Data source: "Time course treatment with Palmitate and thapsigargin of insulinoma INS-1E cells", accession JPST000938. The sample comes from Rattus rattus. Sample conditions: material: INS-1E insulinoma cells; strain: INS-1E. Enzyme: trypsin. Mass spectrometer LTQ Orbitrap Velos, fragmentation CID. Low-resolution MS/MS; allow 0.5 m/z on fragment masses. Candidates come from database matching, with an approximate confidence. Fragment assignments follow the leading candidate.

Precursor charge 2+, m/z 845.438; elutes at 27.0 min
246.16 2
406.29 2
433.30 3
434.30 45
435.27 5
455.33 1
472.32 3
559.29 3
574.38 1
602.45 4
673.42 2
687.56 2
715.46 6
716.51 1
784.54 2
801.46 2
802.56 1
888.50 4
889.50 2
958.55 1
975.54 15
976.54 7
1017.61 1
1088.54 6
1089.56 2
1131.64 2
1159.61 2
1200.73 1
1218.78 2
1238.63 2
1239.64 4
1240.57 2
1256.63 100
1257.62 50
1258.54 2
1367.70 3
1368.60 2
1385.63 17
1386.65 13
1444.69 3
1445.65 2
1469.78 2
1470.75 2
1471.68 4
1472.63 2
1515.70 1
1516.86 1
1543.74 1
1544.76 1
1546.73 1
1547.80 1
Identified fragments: 246.16 y2 +AR, 472.32 y4 +PE, 559.29 y5 +S, 673.42 y6 +N, 888.50 y8 +SQ, 975.54 y9 +S, 1088.54 y10 +I, 1256.63 y12 +PA, 434.30 b1 +[iTRAQ8plex]-E, 602.45 b3 +PA, 715.46 b4 +I, 889.50 b6 +SS, 1017.61 b7 +Q, 1131.64 b8 +N, 1218.78 b9 +S, 1444.69 b11 +PE, 1238.63 y12-H2O, 1239.64 y12-NH3, 406.29 a1, 574.38 a3, 435.27 b1 M+1, 716.51 b4 M+1, 976.54 y9 M+1, 1089.56 y10 M+1, 1240.57 y12-NH3 M+1, 1257.62 y12 M+1, 1445.65 b11 M+1
Likeliest peptide: [iTRAQ8plex]-EPAISSQNSPEAR
Conf.: very high
Molecular formula: C63[13C]7H116N21[15N]O26; Theoretical neutral mass: 1688.8636 Da; Intensity explained: 80%; Bonds covered: 9 of 12; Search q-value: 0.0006; Protein: Transcription elongation factor A protein 1 (Tcea1, Q4KLL0); Residues: 92-104; Order not fixed by the main ion series: P2-A3, P10-E11, A12-R13